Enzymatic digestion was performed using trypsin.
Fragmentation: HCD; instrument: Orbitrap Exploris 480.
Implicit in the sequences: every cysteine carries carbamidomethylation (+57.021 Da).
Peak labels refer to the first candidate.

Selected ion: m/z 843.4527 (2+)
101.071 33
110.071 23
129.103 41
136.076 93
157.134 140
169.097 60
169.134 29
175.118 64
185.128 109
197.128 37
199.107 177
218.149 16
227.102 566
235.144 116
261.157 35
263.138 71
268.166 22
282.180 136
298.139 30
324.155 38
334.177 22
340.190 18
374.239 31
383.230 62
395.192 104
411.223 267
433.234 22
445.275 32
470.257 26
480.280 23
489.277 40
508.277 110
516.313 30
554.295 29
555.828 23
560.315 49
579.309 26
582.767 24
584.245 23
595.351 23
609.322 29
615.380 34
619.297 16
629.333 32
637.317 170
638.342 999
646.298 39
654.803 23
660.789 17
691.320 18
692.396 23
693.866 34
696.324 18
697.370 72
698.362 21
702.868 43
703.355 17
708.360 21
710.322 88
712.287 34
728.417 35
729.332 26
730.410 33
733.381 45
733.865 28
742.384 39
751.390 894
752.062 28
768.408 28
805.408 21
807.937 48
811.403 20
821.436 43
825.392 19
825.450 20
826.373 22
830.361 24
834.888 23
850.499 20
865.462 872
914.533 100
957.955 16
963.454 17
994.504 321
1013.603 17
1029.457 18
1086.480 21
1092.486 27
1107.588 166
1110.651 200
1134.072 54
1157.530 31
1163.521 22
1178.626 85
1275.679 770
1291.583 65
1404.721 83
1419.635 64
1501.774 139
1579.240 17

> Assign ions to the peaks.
{"110.071": "imm(H)", "157.134": "a2", "169.097": "int(PA)", "175.118": "y1", "185.128": "b2", "199.107": "int(PE-CO)", "227.102": "int(PE)", "282.180": "b3", "298.139": "int(EPA)", "324.155": "int(PEP)", "383.230": "a4", "395.192": "int(PEPA)", "411.223": "b4", "433.234": "y9²⁺", "480.280": "a5", "489.277": "y5", "508.277": "b5", "554.295": "y11²⁺", "560.315": "y6", "579.309": "b6", "629.333": "y13-H2O²⁺", "637.317": "int(PEPALE)", "638.342": "y13²⁺", "692.396": "b7", "697.370": "y7", "702.868": "y14²⁺", "742.384": "y15-H2O²⁺", "751.390": "y15²⁺", "768.408": "y8", "807.937": "y16²⁺", "821.436": "b8", "865.462": "y9", "994.504": "y10", "1107.588": "y11", "1178.626": "y12", "1275.679": "y13", "1404.721": "y14", "1501.774": "y15"}

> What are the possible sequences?
ALPEPALEPAHAGSGIR (99%)